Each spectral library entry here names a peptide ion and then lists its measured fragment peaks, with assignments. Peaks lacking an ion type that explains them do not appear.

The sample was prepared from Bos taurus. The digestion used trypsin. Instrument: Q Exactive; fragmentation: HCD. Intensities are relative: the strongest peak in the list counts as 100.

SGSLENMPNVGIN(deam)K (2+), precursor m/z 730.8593
147.113 70 y1
232.092 17 b3
262.139 17 y2
311.171 17 PNV internal
327.164 13 b4-H2O
345.175 20 b4
432.243 30 y4
531.308 12 y5
645.348 41 y6
687.337 15 y13++
722.351 25 p-NH3++
742.410 100 y7
873.434 27 y8
987.476 40 y9
1116.530 32 y10
Certainty: confident, 99%

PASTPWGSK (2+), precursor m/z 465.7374
141.102 69 a2
147.113 66 y1
169.097 47 b2
291.166 19 y3
339.165 9 b4-H2O
357.174 11 b4
574.297 80 y5
675.346 16 y6
762.378 100 y7
833.415 99 y8
Certainty: confident, 99%

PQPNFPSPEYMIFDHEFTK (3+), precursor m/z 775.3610
147.113 11 y1
198.124 32 a2
226.118 100 b2
359.169 45 PNF internal
395.228 9 y3
584.284 15 b5
640.307 10 PNFPSP internal
661.330 22 y5
768.372 9 b7
778.858 25 y12++
870.900 23 y14++
871.399 30 y14++ 13C
944.441 18 y15++
994.460 13 b9
1036.512 29 y8
1041.476 11 y17-NH3++
1049.985 42 y17++
1050.488 64 y17++ 13C
1167.552 16 y9
1330.619 10 y10
1331.617 11 y10 13C
1556.706 15 y12
1740.803 23 y14
Certainty: confident, 99%

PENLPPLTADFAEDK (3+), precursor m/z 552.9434
145.097 11 TA-CO internal
147.113 21 y1
173.092 8 TA internal
183.149 21 LP-CO internal
199.108 19 a2
211.144 17 LP internal
227.103 16 b2
262.141 38 y2
263.102 8 DF internal
288.118 8 TAD internal
334.139 10 ADF internal
341.145 39 b3
373.172 13 y3-H2O
391.181 13 y3
426.235 17 a4
454.231 93 b4
462.220 23 y4
523.287 21 a5
544.765 14 y10-H2O++
551.282 100 b5
593.293 34 y11-H2O++
609.288 42 y5
724.315 46 y6
733.423 14 a7
761.422 25 b7
795.355 45 y7
896.398 95 y8
1009.480 17 y9
1088.523 14 y10-H2O
1185.581 12 y11-H2O
Certainty: confident, 99%

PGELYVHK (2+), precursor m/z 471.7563
147.113 36 y1
155.081 54 b2
256.130 7 a3
266.160 34 y2-H2O
284.119 40 b3
284.175 45 y2
300.157 10 GEL internal
369.216 8 a4
383.241 18 y3
397.209 20 b4
400.199 7 YVH internal
462.749 13 p-H2O++
532.275 10 a5
546.308 21 y4
560.276 26 b5
659.396 29 y5
788.429 23 y6
827.439 13 y7-H2O
845.451 100 y7
Certainty: confident, 99%